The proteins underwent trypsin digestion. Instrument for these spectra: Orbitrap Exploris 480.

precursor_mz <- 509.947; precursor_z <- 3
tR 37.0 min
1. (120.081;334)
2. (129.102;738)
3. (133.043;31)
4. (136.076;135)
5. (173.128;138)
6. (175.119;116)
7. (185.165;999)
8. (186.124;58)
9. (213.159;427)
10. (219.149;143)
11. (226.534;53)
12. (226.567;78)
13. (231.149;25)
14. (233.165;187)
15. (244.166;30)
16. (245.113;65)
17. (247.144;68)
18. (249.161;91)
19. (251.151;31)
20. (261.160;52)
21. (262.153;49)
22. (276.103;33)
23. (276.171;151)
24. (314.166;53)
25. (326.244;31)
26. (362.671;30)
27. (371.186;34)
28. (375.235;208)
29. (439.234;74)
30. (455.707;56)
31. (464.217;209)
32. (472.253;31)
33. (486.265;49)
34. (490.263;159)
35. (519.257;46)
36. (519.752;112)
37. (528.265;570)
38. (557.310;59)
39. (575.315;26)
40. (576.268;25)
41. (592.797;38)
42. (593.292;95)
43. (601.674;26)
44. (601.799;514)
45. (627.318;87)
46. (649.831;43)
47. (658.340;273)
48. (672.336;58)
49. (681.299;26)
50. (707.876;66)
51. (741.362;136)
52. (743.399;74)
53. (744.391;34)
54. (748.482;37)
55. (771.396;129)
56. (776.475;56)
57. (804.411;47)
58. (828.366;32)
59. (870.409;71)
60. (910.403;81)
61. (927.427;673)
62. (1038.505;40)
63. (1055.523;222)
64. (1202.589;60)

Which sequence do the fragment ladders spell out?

In neutral form, the 3+ precursor at m/z 509.947 has a mass of 1526.819 Da.

In the y series, reading runs from the C-terminus and begins at water plus a proton (19.018):
y1 175.119: +156.101 = R
y2 262.153: +87.034 = S
y3 375.235: +113.082 = L/I
y4 490.263: +115.028 = D
y5 627.318: +137.055 = H
y6 741.362: +114.044 = N
y7 870.409: +129.047 = E
y8 927.427: +57.018 = G
y9 1055.523: +128.096 = K
y10 1202.589: +147.066 = F
Gap from the last y ion to MH+: 325.24 = a gap, left open

Start at 1.007 (a proton) and follow the b series from the N-terminus:
b2 213.159: +212.152 = maybe L/I + V; order not shown
b3 326.244: +113.085 = L/I

The steps fix <gap 212.152>LFKGENHDLSR, where a mass stands for residues that they leave open. L = Leu or Ile.

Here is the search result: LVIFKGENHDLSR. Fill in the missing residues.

Gap 212.152 -> LV (212.152)
The whole peptide comes to 1526.821 Da, against 1526.819 measured.

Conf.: very high, 99%
Fragment ions: 175.119 -> y1, 262.153 -> y2, 375.235 -> y3, 490.263 -> y4, 627.318 -> y5, 314.166 -> y5 2+, 741.362 -> y6, 371.186 -> y6 2+, 870.409 -> y7, 927.427 -> y8, 464.217 -> y8 2+, 1055.523 -> y9, 528.265 -> y9 2+, 1202.589 -> y10, 601.799 -> y10 2+, 658.340 -> y11 2+, 707.876 -> y12 2+, 213.159 -> b2, 326.244 -> b3, 472.253 -> y4-H2O, 362.671 -> y6-NH3 2+, 910.403 -> y8-NH3, 455.707 -> y8-NH3 2+, 1038.505 -> y9-NH3, 519.257 -> y9-H2O 2+, 519.752 -> y9-NH3 2+, 592.797 -> y10-H2O 2+, 649.831 -> y11-NH3 2+, 185.165 -> a2, 186.124 -> int KG, 233.165 -> int IF-CO, 261.160 -> int IF, 276.171 -> int FK, 120.081 -> imm F